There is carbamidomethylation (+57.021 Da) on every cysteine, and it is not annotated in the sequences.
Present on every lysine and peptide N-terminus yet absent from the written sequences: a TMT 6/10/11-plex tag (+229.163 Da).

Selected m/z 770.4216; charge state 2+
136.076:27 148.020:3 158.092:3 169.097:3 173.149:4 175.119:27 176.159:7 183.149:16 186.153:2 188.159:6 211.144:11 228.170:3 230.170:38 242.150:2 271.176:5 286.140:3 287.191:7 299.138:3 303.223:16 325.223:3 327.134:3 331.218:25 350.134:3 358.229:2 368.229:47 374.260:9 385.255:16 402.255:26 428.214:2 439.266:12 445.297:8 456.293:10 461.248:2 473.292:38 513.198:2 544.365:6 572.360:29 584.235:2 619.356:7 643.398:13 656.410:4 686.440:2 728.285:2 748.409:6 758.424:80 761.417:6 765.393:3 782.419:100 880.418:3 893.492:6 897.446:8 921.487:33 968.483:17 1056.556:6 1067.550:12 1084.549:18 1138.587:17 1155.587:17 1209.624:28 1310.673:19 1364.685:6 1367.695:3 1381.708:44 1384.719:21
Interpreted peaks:
136.076 immonium Y
158.092 y1-NH3+
175.119 y1+
230.170 whole tag
271.176 y2-NH3+
286.140 internal VAD
303.223 a1+
331.218 b1+
368.229 y3-NH3+
374.260 a2+
385.255 y3+
402.255 b2+
439.266 y4-NH3+
456.293 y4+
619.356 y5+
761.417 precursor-H2O++
893.492 a7+
921.487 b7+
1056.556 a8+
1084.549 b8+
1138.587 y10+
1155.587 b9+
1209.624 y11+
Sequence: TASVADFYAPIR, near certain, 99%
Chemical formula: C68[13C]4H111N16[15N]O20; Theoretical neutral mass: 1538.8296 Da; Error: -0.6 ppm; Observed mass: 1538.829 Da

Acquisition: The digesting enzyme was trypsin. Instrument of acquisition: Orbitrap Fusion Lumos.